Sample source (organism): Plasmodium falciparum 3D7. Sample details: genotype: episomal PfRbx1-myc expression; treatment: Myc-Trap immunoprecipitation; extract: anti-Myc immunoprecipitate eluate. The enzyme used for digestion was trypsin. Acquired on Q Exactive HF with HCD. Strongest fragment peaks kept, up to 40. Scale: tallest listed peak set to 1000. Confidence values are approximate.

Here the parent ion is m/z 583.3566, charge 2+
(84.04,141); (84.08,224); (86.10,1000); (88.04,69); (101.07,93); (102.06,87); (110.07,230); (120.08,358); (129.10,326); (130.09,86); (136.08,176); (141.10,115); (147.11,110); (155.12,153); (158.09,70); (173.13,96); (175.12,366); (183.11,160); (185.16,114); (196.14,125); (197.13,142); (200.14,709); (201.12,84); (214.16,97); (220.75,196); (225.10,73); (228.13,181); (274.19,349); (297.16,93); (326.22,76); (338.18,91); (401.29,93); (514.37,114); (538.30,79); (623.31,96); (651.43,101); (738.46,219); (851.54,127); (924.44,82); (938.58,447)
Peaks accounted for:
mz,ion
175.12,y1 +R
401.29,y3 +IL
514.37,y4 +I
651.43,y5 +H
326.22,y5++
738.46,y6 +S
851.54,y7 +L
938.58,y8 +S
228.13,b2 +NI
158.09,y1-NH3
297.16,b3-H2O
200.14,a2
173.13,internal IS-CO
183.11,internal IS-H2O
201.12,internal IS
225.10,internal SH
338.18,internal LSH
86.10,immonium L/I
110.07,immonium H
Proposed peptide: NISLSHIILR, probability 99%
PTMs: none
Theoretical neutral mass: 1164.6979 Da
Matched intensity: 57%
Bonds covered: 7 of 9
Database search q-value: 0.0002
Organism: Plasmodium falciparum
Measured neutral mass: 1164.699 Da
Order taken from the database: N1-I2